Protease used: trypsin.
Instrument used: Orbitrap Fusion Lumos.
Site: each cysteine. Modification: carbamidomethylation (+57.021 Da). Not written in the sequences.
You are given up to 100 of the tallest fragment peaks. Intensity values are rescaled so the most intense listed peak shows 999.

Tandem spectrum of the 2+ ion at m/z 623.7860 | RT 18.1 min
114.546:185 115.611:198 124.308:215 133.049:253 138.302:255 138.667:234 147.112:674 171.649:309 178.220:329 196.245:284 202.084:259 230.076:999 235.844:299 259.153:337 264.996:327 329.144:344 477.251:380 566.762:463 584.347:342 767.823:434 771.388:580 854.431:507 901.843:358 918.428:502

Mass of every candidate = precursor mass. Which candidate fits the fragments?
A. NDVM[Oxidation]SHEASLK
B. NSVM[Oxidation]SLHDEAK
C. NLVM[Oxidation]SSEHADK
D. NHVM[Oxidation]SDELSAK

The answer is A. Matching b and y ions: 6 for A, 3 for B, 2 for C and 2 for D.

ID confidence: very high
Interpreted peaks:
| m/z | ion |
|---|---|
| 230.076 | b2 |
| 147.112 | y1 |
| 771.388 | y7 |
| 854.431 | y8-CH4SO |
| 918.428 | y8 |
| 566.762 | y10 2+ |
| 329.144 | b3 |
| 202.084 | a2 |